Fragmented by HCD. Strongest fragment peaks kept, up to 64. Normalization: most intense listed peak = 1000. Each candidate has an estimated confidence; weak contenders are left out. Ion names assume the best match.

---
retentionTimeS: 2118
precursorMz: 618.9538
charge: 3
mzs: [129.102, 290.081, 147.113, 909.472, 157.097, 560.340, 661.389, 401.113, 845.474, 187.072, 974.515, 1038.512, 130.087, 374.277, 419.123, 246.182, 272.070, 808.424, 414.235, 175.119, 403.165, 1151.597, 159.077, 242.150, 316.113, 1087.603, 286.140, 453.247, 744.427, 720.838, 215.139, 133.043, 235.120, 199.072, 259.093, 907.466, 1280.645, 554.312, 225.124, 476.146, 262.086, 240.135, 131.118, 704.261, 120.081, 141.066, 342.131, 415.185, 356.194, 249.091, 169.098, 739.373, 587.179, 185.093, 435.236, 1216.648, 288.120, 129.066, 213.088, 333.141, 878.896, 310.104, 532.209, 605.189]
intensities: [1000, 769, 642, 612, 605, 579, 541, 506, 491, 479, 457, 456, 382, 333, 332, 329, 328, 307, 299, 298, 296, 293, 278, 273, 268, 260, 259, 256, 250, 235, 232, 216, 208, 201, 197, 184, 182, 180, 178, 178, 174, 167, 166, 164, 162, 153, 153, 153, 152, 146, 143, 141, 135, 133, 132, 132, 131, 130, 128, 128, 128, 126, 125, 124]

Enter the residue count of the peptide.
Residues: 16.

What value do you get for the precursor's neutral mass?
1853.840 Da, obtained as 3 × (m/z − 1.00728).

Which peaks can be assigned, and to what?
129.102 -> a_2 | 147.113 -> y_1 | 909.472 -> y_8 | 157.097 -> b_2 | 560.340 -> y_5 | 661.389 -> y_6 | 401.113 -> int(EEC(cam)-H2O) | 845.474 -> y_8-CH4SO | 974.515 -> y_9-CH4SO | 1038.512 -> y_9 | 130.087 -> y_1-NH3 | 374.277 -> y_3 | 419.123 -> int(EEC(cam)) | 246.182 -> y_2 | 808.424 -> y_7 | 414.235 -> int(GEKV) | 403.165 -> int(C(cam)EL) | 1151.597 -> y_10 | 316.113 -> int(GEE) | 1087.603 -> y_10-CH4SO | 286.140 -> b_3 | 744.427 -> y_7-CH4SO | 720.838 -> y_12^2+ | 133.043 -> imm. C(cam) | 1280.645 -> y_11 | 476.146 -> int(GEEC(cam)) | 704.261 -> b_6 | 415.185 -> b_4 | 1216.648 -> y_11-CH4SO | 288.120 -> int(TGE) | 532.209 -> int(EC(cam)EL)

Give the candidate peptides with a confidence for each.
VGEEC(cam)ELETM(ox)TGEKVK [almost certain]